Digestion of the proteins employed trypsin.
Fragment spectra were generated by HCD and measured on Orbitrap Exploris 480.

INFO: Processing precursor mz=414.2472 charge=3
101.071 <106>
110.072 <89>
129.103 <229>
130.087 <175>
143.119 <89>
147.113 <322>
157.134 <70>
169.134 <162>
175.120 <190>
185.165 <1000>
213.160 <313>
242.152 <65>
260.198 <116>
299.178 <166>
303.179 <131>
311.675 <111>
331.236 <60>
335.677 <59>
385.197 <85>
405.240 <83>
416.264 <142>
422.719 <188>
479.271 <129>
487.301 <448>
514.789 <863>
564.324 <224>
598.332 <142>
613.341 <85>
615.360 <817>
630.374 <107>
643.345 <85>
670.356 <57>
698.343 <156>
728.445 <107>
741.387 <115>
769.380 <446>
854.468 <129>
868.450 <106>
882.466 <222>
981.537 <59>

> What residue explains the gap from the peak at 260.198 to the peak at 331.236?
The interval measures 71.038 and matches alanine (A), residue mass 71.037.

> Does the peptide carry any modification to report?
No, nothing to report.

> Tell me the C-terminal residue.
Lysine (K)

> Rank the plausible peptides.
  LVAAGRNPMAIK	confident, 99%

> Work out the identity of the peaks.
y(1)-H2O 129.103, y(1)-NH3 130.087, y(1) 147.113, a(2) 185.165, b(2) 213.160, int(VAA) 242.152, y(2) 260.198, y(3) 331.236, y(9) 2+ 479.271, y(10) 2+ 514.789, y(11) 2+ 564.324, b(10) 981.537
Likely interfering peptide: VLQALGAR, 2+, precursor 414.26. Ions: y(1) 175.120, y(3) 303.179, y(4) 416.264, y(5) 487.301, y(6) 615.360, y(7) 728.445